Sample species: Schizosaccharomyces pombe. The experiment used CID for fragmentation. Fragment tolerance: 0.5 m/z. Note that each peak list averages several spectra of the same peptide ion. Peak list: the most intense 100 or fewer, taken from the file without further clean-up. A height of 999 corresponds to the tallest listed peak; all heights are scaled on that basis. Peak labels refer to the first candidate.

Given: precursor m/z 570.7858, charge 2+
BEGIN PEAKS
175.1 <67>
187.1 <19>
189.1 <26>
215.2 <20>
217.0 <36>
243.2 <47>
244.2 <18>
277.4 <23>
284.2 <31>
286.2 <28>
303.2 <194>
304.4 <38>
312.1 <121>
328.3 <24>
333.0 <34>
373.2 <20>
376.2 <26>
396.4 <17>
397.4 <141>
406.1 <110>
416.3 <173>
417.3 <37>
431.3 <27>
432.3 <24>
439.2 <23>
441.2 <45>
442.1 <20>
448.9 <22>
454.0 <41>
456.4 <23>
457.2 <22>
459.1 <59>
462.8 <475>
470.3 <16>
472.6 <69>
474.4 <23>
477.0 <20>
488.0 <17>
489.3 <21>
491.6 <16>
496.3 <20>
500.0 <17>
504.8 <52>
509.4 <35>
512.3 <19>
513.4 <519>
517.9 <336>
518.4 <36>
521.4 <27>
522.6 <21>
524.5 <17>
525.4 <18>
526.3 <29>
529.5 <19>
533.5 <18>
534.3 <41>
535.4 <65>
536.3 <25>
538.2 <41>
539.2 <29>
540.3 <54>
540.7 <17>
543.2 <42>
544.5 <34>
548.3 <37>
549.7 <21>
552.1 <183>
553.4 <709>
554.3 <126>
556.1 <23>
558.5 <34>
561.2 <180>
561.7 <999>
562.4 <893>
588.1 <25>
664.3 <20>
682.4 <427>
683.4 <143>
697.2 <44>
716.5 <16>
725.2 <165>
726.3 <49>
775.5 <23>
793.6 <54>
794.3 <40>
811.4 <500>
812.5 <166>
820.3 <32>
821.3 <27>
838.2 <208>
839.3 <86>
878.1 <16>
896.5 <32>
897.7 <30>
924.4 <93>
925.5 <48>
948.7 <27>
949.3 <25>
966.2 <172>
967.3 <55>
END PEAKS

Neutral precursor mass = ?
1139.557 Da, calculated as (m/z − 1.00728) × 2.

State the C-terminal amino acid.
Arginine [R].

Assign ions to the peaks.
  175.1 y1
  303.2 y2
  416.3 y3
  553.4 y4
  682.4 y5
  811.4 y6
  406.1 y6²⁺
  924.4 y7
  462.8 y7²⁺
  513.4 y8²⁺
  217.0 b2
  459.1 b4
  588.1 b5
  725.2 b6
  838.2 b7
  966.2 b8
  664.3 y5-H2O
  397.4 y6-H2O²⁺
  312.1 b3-H2O
  441.2 b4-H2O
  820.3 b7-H2O
  189.1 a2
  561.7 precursor-H2O²⁺
  417.3 y3+i
  554.3 y4+i
  683.4 y5+i
  726.3 b6+i
  812.5 y6+i
  839.3 b7+i
  925.5 y7+i
  967.3 b8+i

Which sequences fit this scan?
1. DTIEEHIQR, 99%

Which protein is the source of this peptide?
ATP-dependent helicase fft3 (fft3, O42861), residues 888 to 896.

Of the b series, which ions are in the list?
b2, b4, b5, b6, b7 and b8.